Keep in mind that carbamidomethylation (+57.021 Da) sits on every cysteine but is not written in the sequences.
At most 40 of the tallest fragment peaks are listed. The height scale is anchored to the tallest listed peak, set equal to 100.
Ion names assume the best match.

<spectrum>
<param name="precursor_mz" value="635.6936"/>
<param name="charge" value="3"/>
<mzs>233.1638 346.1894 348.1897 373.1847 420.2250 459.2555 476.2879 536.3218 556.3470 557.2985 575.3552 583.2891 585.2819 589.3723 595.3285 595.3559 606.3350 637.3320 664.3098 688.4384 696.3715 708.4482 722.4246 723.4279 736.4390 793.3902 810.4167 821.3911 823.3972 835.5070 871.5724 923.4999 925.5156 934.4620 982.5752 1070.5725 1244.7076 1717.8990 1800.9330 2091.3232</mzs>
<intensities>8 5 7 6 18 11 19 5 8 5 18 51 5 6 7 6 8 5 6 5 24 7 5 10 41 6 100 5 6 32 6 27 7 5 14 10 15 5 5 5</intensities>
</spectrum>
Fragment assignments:
* 420.2250 = y3
* 583.2891 = y4
* 696.3715 = y5
* 810.4167 = y6
* 923.4999 = y7
* 1070.5725 = y8
* 476.2879 = b4
* 736.4390 = b6
* 835.5070 = b7
* 982.5752 = b8
* 793.3902 = y6-NH3
* 459.2555 = b4-NH3
* 233.1638 = a2
* 708.4482 = a6
* 348.1897 = int SFL
Possible identities:
1. FIKSFLVFINLYCIK | 99%
Mods: only the fixed ones
Explained intensity: 69%
Precursor neutral mass: 1904.059 Da

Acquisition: Organism of origin: Mus musculus. Sample conditions: treatment: proximity-dependent biotinylation of Lima1 interactors; extract: anti-biotin antibody enrichment of biotinylated peptides. Proteolysis: trypsin. The instrument in this experiment was timsTOF Pro. Processing: isotope clusters collapsed and converted to charge 1; other peaks left as measured.